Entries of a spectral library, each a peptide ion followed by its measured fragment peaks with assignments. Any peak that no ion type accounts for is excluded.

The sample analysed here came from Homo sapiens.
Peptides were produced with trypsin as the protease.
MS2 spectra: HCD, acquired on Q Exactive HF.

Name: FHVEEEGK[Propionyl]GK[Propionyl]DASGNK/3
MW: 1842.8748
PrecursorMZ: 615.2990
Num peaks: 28
129.103 42 y1-H2O+
130.086 6 y1-NH3+
147.113 11 y1+
229.119 6 int. VE
242.150 14 int. GK[Propionyl]
244.129 4 y2-NH3+
261.156 7 y2+
285.135 47 b2+
300.157 4 int. K[Propionyl]D
318.178 19 y3+
357.176 13 int. GK[Propionyl]D
384.202 31 b3+
388.196 7 y7++
405.209 23 y4+
416.713 5 y8++
476.245 30 y5+
508.772 5 y9++
513.247 18 b4+
573.266 5 y6-H2O+
591.275 67 y6+
642.287 19 b5+
771.331 22 b6+
775.396 18 y7+
814.408 7 y8-H2O+
815.394 7 y8-NH3+
832.416 100 y8+
1012.478 20 b8+
1069.501 9 b9+
Confidence: highly likely

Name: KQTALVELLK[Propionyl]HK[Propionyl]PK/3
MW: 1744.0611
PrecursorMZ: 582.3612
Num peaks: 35
129.103 100 y1-H2O+
173.093 13 int. TA
239.151 19 b2-H2O+
240.136 14 b2-NH3+
244.166 44 y2+
257.162 10 b2+
284.197 24 int. ALV
286.177 11 int. TAL
301.152 11 int. QTA
322.189 49 int. K[Propionyl]H
375.239 13 y5++
428.288 45 y3+
431.782 13 y6++
506.309 15 int. K[Propionyl]HK[Propionyl]
542.331 24 b5+
565.346 48 y4+
576.690 27 precursor-NH3+++
602.382 25 y9++
619.398 12 int. LK[Propionyl]HK[Propionyl]
623.384 48 b6-H2O+
641.402 17 b6+
658.922 16 y10++
694.440 13 y11++
744.965 41 y12++
749.466 60 y5+
753.422 12 b7-NH3+
770.450 24 b7+
799.987 13 b13++
800.479 26 y13-NH3++
808.997 22 y13++
862.548 46 y6+
883.529 14 b8+
975.642 26 y7+
1104.674 34 y8+
1203.746 19 y9+
Confidence: highly likely

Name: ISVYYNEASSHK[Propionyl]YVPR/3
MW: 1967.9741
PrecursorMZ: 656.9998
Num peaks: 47
136.076 97 imm. Y
159.113 24 int. SV-CO
173.129 48 a2+
175.119 29 y1+
183.114 20 b2-H2O+
187.108 12 int. SV
201.124 48 b2+
235.145 34 int. VY-CO
244.093 17 int. NE
255.146 11 y2-NH3+
263.140 15 int. VY
272.172 84 y2+
278.115 18 int. YN
282.182 52 b3-H2O+
299.140 35 int. YY-CO
300.193 8 b3+
315.131 11 int. NEA
327.135 15 int. YY
350.174 18 int. SVY
371.241 26 y3+
407.157 13 int. YNE
428.251 8 y6++
441.179 11 int. YYN
515.281 11 y8++
534.306 44 y4+
550.799 25 y9++
570.225 9 int. YYNE
606.314 16 y10-H2O++
615.317 13 y10++
663.830 9 y11-NH3++
672.341 72 y11++
718.426 40 y5+
744.866 8 y12-H2O++
745.368 13 y12-H2O++ isotope
753.873 100 y12++
826.893 11 y13-NH3++
835.405 84 y13++
855.486 34 y6+
884.933 28 y14++
919.950 10 y15-NH3++
928.457 39 y15++
942.518 43 y7+
1029.552 84 y8+
1100.592 78 y9+
1229.632 29 y10+
1343.676 43 y11+
1506.751 17 y12+
Confidence: highly likely